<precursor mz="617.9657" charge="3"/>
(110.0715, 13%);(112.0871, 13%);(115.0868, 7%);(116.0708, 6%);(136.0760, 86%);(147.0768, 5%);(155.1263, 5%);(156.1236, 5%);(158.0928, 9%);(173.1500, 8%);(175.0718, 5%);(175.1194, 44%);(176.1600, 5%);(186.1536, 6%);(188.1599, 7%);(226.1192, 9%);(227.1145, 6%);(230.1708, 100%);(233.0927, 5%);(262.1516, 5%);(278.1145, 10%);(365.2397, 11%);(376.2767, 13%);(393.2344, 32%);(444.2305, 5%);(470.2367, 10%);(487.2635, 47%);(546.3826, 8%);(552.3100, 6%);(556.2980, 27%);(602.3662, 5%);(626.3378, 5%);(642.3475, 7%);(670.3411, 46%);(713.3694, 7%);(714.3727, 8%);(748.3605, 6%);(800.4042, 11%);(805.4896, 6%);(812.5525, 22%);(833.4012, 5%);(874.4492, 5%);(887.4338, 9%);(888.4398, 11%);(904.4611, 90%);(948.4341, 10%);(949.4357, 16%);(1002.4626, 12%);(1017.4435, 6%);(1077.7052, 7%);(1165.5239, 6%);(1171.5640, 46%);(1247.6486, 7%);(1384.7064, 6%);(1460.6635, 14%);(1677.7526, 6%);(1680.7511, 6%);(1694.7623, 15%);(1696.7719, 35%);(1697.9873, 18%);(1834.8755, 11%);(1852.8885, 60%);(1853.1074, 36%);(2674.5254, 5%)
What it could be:
1) [+229.1629]-YYNYDSSSRPQSR [0.99]
PTMs: a TMT 6/10/11-plex tag on the N-terminus | Molecular formula: C77[13C]4H119N22[15N]O27 | Theoretical neutral mass: 1850.8750 Da | Explained intensity: 57% | Bond coverage: 8 of 12 | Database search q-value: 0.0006 | Neutral mass: 1850.875 Da | Residues the ladder does not order: S6-R9, P10-Q11
Ion assignments:
- imm R-NH3, 112.0871
- imm Y, 136.0760
- internal SS-CO, 147.0768
- y1-NH3, 158.0928
- internal SS, 175.0718
- y1, 175.1194
- internal PQ, 226.1192
- cleaved tag, 230.1708
- y2, 262.1516
- internal YN, 278.1145
- a1, 365.2397
- b1, 393.2344
- y4-NH3, 470.2367
- y4, 487.2635
- b2, 556.2980
- y5-NH3, 626.3378
- a3, 642.3475
- b3, 670.3411
- y6-NH3, 713.3694
- y7-NH3, 800.4042
- b4, 833.4012
- y8-NH3, 887.4338
- y8, 904.4611
- b5, 948.4341
- y9-NH3, 1002.4626
- y10-NH3, 1165.5239

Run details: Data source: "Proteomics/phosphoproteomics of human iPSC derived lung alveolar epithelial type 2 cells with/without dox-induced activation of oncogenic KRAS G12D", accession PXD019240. Sample source (organism): Homo sapiens. Experimental condition: strain: iPSC line with NKX2-1 GFP and SFTPC tdTomato reporters; material: iPSC-derived alveolar epithelial type 2 cells; genotype: doxycycline-inducible KRAS G12D in AAVS1; extract: whole proteome; tmt mix: doxycycline vs vehicle. Proteolysis was carried out with trypsin. The measurements were made on Q Exactive HF-X. The software merged each recognised isotope cluster into one peak at charge 1.